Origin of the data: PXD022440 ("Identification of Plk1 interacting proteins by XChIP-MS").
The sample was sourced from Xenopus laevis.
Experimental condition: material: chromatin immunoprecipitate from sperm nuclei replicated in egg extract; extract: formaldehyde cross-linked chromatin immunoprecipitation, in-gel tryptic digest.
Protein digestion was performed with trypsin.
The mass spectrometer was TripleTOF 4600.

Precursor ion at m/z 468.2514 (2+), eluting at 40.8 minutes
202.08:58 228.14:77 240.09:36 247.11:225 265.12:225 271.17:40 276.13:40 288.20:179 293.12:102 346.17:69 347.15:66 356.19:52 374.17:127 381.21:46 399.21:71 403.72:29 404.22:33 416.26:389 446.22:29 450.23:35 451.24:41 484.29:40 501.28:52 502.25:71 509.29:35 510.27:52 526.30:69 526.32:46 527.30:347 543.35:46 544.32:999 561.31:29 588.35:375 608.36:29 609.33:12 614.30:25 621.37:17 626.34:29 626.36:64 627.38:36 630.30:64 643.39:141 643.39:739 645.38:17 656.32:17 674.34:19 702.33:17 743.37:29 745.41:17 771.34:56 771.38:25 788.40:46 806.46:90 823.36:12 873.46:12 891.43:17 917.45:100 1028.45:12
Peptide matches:
#1 EYVQQLR | near certain, 99%
Mods: none | Matched intensity: 50% | Cleavages seen: 5 of 6 | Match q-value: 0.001 | Measured neutral mass: 934.488 Da
Ions assigned:
ion	m/z
y4	544.32
y3	416.26
y4-NH3	527.30
a2	265.12
y2	288.20
y5	643.39
b3-H2O	374.17
b2	293.12
y6	806.46
internal VQ	228.14
b5-H2O	630.30
y5-NH3	626.36
y2-NH3	271.17
y6²⁺	403.72
b6-H2O	743.37